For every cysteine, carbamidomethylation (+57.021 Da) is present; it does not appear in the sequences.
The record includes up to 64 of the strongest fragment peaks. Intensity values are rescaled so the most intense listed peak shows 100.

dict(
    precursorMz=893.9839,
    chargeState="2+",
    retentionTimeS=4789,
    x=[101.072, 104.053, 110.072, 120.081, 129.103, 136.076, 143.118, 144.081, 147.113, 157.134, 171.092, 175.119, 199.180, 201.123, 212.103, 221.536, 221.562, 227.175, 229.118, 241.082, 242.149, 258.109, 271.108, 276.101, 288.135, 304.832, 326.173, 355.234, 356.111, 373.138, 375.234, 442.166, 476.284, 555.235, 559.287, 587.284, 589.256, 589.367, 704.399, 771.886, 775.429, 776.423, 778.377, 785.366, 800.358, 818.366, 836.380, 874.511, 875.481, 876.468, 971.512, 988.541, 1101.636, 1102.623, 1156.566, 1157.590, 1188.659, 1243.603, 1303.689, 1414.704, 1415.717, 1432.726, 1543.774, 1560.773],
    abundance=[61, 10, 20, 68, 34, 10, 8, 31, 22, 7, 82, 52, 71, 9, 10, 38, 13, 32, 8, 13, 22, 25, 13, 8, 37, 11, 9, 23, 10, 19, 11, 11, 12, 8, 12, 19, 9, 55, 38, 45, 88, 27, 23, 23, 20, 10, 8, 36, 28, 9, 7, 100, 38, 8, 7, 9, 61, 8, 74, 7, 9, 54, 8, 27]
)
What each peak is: 101.072 imm Q, 175.119 y1, 199.180 a2, 201.123 internal-SL, 227.175 b2, 229.118 internal-DL, 242.149 internal-LQ, 258.109 internal-QE, 355.234 b3, 373.138 internal-QED, 375.234 y3, 476.284 y4, 589.367 y5, 704.399 y6, 771.886 y14-H2O²⁺, 775.429 y7, 971.512 y9-NH3, 988.541 y9, 1101.636 y10, 1188.659 y11, 1303.689 y12, 1414.704 y13-H2O, 1415.717 y13-NH3, 1432.726 y13, 1543.774 y14-NH3, 1560.773 y14
Matches:
1) LLQEDSLNVADLTSLR, 0.99
Modifications: none
Calculated mass: 1785.9472 Da
Precursor mass error: +3.4 ppm
Source protein: Proteasome activator complex subunit 2 (PSME2, Q9UL46)
Organism: Homo sapiens

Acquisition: Taxon: Homo sapiens. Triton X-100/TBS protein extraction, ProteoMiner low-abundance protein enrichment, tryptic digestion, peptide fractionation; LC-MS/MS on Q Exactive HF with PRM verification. The sample: material: liver tissue; method: LC-MS/MS, Q Exactive HF. The experiment used HCD for fragmentation.